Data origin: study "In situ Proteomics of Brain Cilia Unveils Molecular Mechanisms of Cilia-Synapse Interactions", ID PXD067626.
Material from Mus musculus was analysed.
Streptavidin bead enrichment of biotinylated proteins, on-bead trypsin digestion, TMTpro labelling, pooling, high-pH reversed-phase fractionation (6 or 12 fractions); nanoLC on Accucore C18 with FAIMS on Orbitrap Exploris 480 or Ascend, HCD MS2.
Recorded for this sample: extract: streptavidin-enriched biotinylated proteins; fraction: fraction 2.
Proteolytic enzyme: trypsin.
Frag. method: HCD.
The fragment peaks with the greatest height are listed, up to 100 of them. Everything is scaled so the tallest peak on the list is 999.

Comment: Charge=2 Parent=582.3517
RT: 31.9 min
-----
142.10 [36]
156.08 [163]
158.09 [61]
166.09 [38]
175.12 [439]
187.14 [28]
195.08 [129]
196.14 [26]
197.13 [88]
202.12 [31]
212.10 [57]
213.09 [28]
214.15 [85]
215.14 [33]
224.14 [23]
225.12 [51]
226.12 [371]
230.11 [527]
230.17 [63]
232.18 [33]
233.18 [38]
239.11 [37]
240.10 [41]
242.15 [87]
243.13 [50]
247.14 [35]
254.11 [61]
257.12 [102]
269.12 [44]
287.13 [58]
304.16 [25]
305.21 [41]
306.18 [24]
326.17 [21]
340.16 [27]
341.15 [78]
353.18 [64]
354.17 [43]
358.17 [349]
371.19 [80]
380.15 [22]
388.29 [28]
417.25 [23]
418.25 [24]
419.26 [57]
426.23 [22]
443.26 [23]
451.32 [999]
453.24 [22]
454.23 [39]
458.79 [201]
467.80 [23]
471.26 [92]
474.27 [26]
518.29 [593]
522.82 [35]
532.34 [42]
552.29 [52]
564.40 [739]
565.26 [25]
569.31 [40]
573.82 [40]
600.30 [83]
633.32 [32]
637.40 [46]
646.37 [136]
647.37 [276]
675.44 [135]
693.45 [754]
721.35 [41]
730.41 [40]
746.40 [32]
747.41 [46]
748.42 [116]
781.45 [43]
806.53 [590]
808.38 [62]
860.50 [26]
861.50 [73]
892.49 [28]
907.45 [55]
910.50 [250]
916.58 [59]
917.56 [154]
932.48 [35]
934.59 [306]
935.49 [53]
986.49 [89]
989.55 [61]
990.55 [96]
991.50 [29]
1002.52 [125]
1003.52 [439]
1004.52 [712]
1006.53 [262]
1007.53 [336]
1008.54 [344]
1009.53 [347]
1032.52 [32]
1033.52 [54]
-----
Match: TQQLEIK[TMTpro] - 95%
Mods: a TMTpro tag on K7
Chemical formula: C45[13C]7H91N11[15N]2O16
Precursor mass error: +0.5 ppm
Share of listed intensity explained: 45%
Bonds covered: 5 of 6
Fragment assignments:
y1 451.32
y2 564.40
y3 693.45
y4 806.53
y5 934.59
y5++ 467.80
b2 230.11
b3 358.17
b4 471.26
b5 600.30
y3-H2O 675.44
y5-H2O 916.58
y5-NH3 917.56
y5-H2O++ 458.79
y6-H2O++ 522.82
b2-H2O 212.10
b2-NH3 213.09
b3-H2O 340.16
b3-NH3 341.15
b4-H2O 453.24
b4-NH3 454.23
a2 202.12
a4 443.26
int. QL-CO 214.15
int. LE-CO 215.14
int. LE-H2O 225.12
int. QL 242.15
int. LE 243.13
int. QQ 257.12
int. QLE-H2O 353.18
int. QLE 371.19
whole tag 305.21